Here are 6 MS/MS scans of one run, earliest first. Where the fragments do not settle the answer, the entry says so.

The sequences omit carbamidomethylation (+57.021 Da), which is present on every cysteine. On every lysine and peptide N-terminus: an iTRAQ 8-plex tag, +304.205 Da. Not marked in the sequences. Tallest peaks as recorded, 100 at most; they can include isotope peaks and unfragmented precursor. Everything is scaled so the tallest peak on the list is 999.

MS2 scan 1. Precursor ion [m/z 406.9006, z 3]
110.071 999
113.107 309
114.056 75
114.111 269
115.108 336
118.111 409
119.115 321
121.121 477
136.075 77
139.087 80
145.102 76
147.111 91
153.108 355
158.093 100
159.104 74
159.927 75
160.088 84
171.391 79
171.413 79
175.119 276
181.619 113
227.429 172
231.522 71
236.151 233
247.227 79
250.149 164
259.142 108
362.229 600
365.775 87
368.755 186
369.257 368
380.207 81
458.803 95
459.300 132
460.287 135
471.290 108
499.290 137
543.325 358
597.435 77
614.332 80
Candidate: GHLM[Oxidation]AITR
Reliability: 40%
Fragment ions: 110.071 immonium H | 113.107 reporter | 114.111 reporter | 115.108 reporter | 118.111 reporter | 119.115 reporter | 121.121 reporter | 158.093 y1-NH3 | 175.119 y1 | 250.149 b2++ | 259.142 y2-NH3 | 362.229 b1 | 380.207 b4++ | 460.287 y4 | 471.290 a2 | 499.290 b2 | 543.325 y5-CH4SO

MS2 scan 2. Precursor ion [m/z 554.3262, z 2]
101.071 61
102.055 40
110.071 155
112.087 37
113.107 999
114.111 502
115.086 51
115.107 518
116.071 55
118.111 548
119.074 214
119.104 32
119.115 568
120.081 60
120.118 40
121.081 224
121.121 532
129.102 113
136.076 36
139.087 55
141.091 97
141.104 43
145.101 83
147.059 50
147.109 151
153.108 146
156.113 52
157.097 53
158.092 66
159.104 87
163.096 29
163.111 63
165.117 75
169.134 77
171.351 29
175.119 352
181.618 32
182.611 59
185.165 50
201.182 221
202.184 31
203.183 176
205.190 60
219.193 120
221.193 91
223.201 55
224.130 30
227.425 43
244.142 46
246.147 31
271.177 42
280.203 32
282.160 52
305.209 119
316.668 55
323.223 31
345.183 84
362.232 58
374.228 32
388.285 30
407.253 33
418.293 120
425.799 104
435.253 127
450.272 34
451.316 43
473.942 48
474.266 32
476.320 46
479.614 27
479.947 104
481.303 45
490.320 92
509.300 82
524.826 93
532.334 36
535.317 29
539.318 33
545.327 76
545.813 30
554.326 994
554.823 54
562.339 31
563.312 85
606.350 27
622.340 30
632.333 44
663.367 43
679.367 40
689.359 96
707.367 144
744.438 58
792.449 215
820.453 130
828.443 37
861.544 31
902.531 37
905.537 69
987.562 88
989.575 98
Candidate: not identified

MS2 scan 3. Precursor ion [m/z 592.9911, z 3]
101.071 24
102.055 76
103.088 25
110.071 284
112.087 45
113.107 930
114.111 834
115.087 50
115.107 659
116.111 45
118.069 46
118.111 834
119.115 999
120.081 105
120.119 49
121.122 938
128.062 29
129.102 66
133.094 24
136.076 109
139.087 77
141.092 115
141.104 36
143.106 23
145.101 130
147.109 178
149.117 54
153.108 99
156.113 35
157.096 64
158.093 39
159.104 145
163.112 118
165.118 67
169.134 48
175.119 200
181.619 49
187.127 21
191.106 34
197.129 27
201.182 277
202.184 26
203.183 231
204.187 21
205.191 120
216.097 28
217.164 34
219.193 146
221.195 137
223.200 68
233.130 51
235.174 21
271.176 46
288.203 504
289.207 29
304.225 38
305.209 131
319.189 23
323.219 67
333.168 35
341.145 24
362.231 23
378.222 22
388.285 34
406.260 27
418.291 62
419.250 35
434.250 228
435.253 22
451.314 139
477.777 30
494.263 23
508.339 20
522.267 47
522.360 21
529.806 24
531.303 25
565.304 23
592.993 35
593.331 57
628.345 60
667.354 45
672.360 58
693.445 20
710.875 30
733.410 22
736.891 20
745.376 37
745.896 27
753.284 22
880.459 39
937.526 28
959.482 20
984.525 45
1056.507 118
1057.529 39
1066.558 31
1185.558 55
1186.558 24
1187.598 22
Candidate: EPYEGLRPQDLR
Reliability: 65%
Fragment ions: 101.071 immonium Q | 102.055 immonium E | 112.087 immonium R-NH3 | 113.107 reporter | 114.111 reporter | 115.107 reporter | 116.111 reporter | 118.111 reporter | 119.115 reporter | 120.119 reporter | 121.122 reporter | 136.076 immonium Y | 158.093 y1-NH3 | 175.119 y1 | 271.176 y2-NH3 | 288.203 y2 | 289.207 y2 iso1 | 341.145 internal-PQD | 406.260 a1 | 434.250 b1 | 435.253 b1 iso1 | 477.777 y8++ | 531.303 b2 | 628.345 y5 | 672.360 y11++ | 745.376 b10++ | 937.526 y8-NH3 | 1066.558 y9-NH3

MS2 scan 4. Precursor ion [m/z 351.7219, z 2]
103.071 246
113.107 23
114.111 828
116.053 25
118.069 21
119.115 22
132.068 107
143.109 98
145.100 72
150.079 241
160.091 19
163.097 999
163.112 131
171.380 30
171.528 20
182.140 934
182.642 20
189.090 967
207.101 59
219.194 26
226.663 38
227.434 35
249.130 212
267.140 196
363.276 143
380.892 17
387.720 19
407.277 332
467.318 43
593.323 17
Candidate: unknown

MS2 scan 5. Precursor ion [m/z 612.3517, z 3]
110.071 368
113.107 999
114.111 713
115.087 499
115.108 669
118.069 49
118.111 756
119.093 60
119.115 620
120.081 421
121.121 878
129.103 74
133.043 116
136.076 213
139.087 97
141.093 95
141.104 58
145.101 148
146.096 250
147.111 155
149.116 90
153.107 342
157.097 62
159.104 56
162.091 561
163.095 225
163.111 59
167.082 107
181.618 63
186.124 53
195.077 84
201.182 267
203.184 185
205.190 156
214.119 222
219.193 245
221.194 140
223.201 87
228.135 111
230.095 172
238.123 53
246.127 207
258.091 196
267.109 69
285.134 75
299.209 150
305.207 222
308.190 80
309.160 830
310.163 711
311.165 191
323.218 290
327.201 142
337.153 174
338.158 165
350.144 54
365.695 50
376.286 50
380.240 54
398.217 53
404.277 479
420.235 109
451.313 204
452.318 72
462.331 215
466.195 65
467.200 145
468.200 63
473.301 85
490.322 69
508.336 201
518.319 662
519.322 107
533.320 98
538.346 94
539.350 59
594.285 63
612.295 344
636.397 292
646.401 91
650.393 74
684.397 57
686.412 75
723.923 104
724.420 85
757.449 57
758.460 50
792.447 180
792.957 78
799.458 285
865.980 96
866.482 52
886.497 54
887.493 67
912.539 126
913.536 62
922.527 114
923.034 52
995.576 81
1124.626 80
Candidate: unidentified

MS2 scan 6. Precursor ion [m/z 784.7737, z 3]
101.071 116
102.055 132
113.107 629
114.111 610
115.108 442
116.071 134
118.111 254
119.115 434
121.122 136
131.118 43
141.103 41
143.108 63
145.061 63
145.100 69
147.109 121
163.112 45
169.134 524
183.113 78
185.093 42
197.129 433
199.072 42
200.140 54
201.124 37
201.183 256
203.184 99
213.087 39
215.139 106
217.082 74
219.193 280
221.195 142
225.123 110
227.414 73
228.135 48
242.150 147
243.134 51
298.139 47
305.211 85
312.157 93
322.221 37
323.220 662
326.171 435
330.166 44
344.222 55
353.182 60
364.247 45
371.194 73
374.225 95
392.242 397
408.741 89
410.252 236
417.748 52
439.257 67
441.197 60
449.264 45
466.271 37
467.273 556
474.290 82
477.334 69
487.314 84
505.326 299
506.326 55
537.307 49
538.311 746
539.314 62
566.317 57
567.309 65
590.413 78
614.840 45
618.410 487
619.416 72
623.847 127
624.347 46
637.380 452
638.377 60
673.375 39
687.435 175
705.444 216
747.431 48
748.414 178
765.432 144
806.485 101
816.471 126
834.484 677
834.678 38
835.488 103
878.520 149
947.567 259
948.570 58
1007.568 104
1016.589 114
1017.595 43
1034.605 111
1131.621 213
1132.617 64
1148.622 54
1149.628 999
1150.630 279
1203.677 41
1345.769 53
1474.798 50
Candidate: no confident match

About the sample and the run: This one is from Capra hircus. Experimental condition: strain: Anhui white goat; material: ovary; itraq mix: prepubertal and pubertal ovaries. Peptides were produced with trypsin as the protease. Recorded on Q Exactive HF.